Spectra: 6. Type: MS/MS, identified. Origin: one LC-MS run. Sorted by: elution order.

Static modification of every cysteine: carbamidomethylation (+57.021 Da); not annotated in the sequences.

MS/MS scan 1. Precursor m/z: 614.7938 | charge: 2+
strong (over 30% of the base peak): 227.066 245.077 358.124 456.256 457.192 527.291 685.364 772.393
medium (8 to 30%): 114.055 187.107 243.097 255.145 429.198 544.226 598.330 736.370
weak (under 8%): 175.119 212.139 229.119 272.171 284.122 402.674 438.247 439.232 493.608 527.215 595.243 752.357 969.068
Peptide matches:
  [+42.0106]-AEDVSSAAPSPR (firm, 99%)
Modifications: acetylation on the N-terminus
Taxon: Homo sapiens
Labelled peaks: b1 (114.055) | y1 (175.119) | int(VS) (187.107) | int(ED-H2O) (227.066) | b2 (243.097) | int(ED) (245.077) | y2-NH3 (255.145) | y2 (272.171) | b3 (358.124) | a4 (429.198) | y4-H2O (438.247) | y4-NH3 (439.232) | y4 (456.256) | b4 (457.192) | y5 (527.291) | b5 (544.226) | y6 (598.330) | y7 (685.364) | y8 (772.393)

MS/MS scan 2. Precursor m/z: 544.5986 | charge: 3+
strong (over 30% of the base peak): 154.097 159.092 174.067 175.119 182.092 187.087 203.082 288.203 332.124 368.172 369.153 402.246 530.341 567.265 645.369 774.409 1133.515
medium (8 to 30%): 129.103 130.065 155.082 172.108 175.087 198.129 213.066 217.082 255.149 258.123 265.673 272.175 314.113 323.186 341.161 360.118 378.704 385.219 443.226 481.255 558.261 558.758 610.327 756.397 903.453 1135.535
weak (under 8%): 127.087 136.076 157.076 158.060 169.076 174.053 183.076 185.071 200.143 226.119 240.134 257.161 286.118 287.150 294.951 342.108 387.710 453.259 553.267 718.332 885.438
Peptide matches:
  [+43.0058]-Q[+0.9840]AWLWEEDKNLR (firm, 99%)
Modifications: carbamylation on the N-terminus and deamidation on Q1
Taxon: Homo sapiens
Labelled peaks: immonium W (159.092) | y1 (175.119) | y4-NH3++ (257.161) | y4++ (265.673) | y2 (288.203) | y5++ (323.186) | y6-H2O++ (378.704) | y3-NH3 (385.219) | y6++ (387.710) | y3 (402.246) | y7-H2O++ (443.226) | y4 (530.341) | y5 (645.369) | y6-H2O (756.397) | y6 (774.409) | y7-H2O (885.438) | y7 (903.453)

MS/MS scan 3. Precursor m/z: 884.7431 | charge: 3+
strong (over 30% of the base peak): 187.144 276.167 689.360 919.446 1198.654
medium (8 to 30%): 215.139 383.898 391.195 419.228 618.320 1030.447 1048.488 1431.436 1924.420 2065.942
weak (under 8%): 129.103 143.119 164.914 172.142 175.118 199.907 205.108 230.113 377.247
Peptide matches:
  TITSQDKPSGNDVEMETEANLDTR selected as M+1 (good, 90%)
Modifications: none
Taxon: Homo sapiens
Labelled peaks: y1 (175.118) | a2 (187.144) | b2 (215.139) | y2 (276.167) | y3 (391.195) | y5 (618.320) | y6 (689.360) | y8 (919.446) | y9 (1048.488)

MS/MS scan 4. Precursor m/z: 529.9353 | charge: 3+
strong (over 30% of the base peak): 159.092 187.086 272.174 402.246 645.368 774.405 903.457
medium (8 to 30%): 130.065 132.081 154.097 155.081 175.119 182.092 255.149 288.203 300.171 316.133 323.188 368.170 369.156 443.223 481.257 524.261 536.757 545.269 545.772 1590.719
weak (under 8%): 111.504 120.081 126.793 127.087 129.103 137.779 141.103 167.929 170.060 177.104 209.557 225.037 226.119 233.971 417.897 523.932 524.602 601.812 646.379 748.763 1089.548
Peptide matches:
  QAWLWEEDKNLR (firm, 99%)
Modifications: none
Taxon: Homo sapiens
Labelled peaks: immonium W (159.092) | y1 (175.119) | b2-H2O (182.092) | int(WL-CO) (272.174) | y2 (288.203) | int(WL) (300.171) | y5++ (323.188) | b3-H2O (368.170) | b3-NH3 (369.156) | y3 (402.246) | y7-H2O++ (443.223) | b4-H2O (481.257) | prec-H2O+++ (523.932) | prec-NH3+++ (524.261) | y8-NH3++ (536.757) | y8++ (545.269) | y8++ isotope (545.772) | y9++ (601.812) | y5 (645.368) | y6 (774.405) | y7 (903.457)

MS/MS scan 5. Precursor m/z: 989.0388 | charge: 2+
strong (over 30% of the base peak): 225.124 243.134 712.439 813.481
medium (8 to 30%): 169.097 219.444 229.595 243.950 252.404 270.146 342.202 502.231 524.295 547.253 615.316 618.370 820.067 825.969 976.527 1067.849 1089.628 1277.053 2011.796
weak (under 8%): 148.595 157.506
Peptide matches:
  [+42.0106]-SLVPATNYIYTPLNQLK (good, 90%)
Modifications: acetylation on the N-terminus
Taxon: Homo sapiens
Labelled peaks: int(PA) (169.097) | b2-H2O (225.124) | b2 (243.134) | int(PAT) (270.146) | b3 (342.202) | int(PATNY) (547.253) | y6 (712.439) | y7 (813.481) | y9 (1089.628)

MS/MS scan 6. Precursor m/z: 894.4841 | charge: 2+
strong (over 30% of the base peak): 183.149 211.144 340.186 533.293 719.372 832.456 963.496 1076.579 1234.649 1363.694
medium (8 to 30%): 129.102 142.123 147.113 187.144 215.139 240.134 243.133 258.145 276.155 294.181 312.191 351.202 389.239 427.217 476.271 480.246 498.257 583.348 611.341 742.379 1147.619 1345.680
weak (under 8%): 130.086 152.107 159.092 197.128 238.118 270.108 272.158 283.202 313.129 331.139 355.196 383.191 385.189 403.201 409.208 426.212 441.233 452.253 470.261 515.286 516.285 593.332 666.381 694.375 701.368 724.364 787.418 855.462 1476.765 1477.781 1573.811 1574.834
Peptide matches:
  ITPLESALMIWGSIEK (firm, 99%)
Modifications: none
Taxon: Homo sapiens
Labelled peaks: y1-H2O (129.102) | y1-NH3 (130.086) | y1 (147.113) | immonium W (159.092) | int(PL-CO) (183.149) | a2 (187.144) | b2-H2O (197.128) | int(PL) (211.144) | b2 (215.139) | int(LE) (243.133) | y2-H2O (258.145) | int(SAL) (272.158) | y2 (276.155) | b3-H2O (294.181) | b3 (312.191) | int(WGS-H2O) (313.129) | int(WGS) (331.139) | int(PLE) (340.186) | y3 (389.239) | int(SALM) (403.201) | int(PLES) (427.217) | int(TPLE) (441.233) | y4 (476.271) | int(PLESA) (498.257) | y5-H2O (515.286) | y5 (533.293) | int(PLESAL) (611.341) | b7-H2O (694.375) | y6-H2O (701.368) | y6 (719.372) | y14++ (787.418) | y7 (832.456) | y8 (963.496) | y9 (1076.579) | y10 (1147.619) | y11 (1234.649) | y12-H2O (1345.680) | y12 (1363.694) | y13 (1476.765) | y13 isotope (1477.781)

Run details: Taxonomy: Homo sapiens. The proteins had been digested by trypsin. Fragmentation | HCD.